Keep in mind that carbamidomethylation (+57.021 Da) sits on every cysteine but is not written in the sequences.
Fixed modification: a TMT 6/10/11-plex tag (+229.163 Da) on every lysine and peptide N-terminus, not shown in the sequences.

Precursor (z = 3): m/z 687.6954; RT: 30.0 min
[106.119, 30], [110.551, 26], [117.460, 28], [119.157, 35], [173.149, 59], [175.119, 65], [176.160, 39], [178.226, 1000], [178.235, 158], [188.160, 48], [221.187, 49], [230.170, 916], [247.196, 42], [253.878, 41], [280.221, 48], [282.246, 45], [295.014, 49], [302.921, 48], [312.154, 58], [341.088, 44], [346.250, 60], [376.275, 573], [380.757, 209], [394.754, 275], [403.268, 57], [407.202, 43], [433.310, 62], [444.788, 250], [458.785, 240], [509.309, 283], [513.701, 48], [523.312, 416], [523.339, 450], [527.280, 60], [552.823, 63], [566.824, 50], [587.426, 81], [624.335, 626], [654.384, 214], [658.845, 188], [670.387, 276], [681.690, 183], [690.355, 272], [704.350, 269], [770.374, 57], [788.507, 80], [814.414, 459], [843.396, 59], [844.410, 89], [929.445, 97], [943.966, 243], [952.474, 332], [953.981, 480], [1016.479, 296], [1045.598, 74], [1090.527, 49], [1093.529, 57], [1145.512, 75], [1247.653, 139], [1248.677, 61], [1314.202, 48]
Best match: KSNQESDCMFK
Reliability: 99%
Formula: C79[13C]12H148N19[15N]3O27S2
Calculated mass: 2060.0639 Da
Precursor error: +0.2 ppm
Intensity explained: 52%
Cleavages seen: 9 of 10
Termini: one end was not made by the enzyme
Order not shown by the fragments: S2-N3
Fragment annotation: 376.275 y1 +K; 523.339 y2 +F; 654.384 y3 +M; 814.414 y4 +C; 929.445 y5 +D; 1016.479 y6 +S; 1145.512 y7 +E; 587.426 b1 +K; 788.507 b3 +SN; 394.754 b3++; 458.785 b4++ +Q; 1045.598 b5 +E; 523.312 b5++; 566.824 b6++ +S; 1247.653 b7 +D; 624.335 b7++; 704.350 b8++ +C; 843.396 b10++ +MF; 681.690 p-H2O+++; 230.170 whole tag

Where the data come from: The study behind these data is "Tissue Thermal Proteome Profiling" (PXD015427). Derived from Rattus norvegicus. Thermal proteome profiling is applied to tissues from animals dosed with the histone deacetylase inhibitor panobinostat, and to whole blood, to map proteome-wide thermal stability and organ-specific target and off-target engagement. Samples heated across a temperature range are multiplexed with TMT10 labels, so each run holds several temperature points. The digestion used trypsin. MS/MS on Q Exactive, fragmentation by HCD.